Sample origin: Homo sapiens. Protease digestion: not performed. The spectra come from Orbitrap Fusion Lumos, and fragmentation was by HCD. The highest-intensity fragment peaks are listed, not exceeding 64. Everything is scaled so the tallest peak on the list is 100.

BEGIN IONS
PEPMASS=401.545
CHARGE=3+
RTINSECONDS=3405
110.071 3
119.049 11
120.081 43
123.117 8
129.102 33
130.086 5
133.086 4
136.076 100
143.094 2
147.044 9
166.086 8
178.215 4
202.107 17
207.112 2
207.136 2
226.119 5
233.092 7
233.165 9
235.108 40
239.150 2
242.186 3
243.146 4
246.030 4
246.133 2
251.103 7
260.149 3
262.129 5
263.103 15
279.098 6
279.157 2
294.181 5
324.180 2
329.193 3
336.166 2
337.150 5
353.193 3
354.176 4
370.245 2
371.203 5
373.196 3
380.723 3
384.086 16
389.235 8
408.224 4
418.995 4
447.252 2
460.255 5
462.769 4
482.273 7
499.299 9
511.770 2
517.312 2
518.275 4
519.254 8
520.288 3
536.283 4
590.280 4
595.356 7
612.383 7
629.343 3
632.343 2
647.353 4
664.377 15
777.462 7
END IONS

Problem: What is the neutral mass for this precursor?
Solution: 1201.613 Da [(m/z − 1.00728) × 3].

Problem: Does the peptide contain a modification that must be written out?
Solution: None.

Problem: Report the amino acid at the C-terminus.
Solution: Phenylalanine (F).

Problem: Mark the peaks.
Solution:
ion	m/z
immonium F	120.081
immonium Y	136.076
y1	166.086
internal-DF-CO	235.108
internal-LK	242.186
internal-NK	243.146
a2	251.103
internal-DF	263.103
b2	279.098
y2	294.181
y5-NH3++	324.180
internal-LKQ	370.245
internal-KQN	371.203
y6-NH3++	380.723
y6++	389.235
y3	408.224
y7++	462.769
internal-KQNK	499.299
y8-NH3++	511.770
internal-FLKQ	517.312
y4-H2O	518.275
y4-NH3	519.254
y8++	520.288
y4	536.283
y5-NH3	647.353
y5	664.377
y6	777.462

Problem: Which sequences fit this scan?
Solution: {"YDFLKQNKF": 0.99}